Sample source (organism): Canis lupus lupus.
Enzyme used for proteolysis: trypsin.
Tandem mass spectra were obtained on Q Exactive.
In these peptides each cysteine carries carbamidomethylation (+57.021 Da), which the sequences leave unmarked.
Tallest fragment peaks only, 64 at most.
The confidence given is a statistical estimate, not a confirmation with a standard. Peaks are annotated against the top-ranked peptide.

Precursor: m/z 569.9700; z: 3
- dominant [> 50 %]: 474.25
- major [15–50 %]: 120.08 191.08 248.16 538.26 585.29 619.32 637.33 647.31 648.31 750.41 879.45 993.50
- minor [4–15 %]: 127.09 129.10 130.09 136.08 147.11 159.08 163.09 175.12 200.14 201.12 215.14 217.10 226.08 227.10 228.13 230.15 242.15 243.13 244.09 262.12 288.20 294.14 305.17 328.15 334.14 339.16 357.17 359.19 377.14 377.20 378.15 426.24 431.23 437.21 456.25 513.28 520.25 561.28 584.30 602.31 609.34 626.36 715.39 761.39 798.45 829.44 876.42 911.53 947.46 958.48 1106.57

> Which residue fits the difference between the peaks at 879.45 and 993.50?
The two peaks differ by 114.05; this matches asparagine (N), residue mass 114.04.

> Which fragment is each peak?
147.11: y1 +K, 248.16: y2 +T, 377.20: y3 +E, 474.25: y4 +P, 602.31: y5 +Q, 715.39: y6 +L, 829.44: y7 +N, 958.48: y8 +E, 437.21: b4, 538.26: b5 +T, 637.33: b6 +V, 750.41: b7 +I, 879.45: b8 +E, 993.50: b9 +N, 1106.57: b10 +L, 129.10: y1-H2O, 130.09: y1-NH3, 230.15: y2-H2O, 359.19: y3-H2O, 584.30: y5-H2O, 585.29: y5-NH3, 520.25: b5-H2O, 619.32: b6-H2O, 159.08: a2, 609.34: a6, 200.14: internal NL-CO, 201.12: internal TV, 215.14: internal IE-CO, 226.08: internal EN-H2O, 227.10: internal PE, 228.13: internal NL, 242.15: internal LQ, 243.13: internal IE, 244.09: internal EN, 328.15: internal PET, 339.16: internal IEN-H2O, 357.17: internal IEN

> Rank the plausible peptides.
1) DAIHTVIENLQPETK (99%)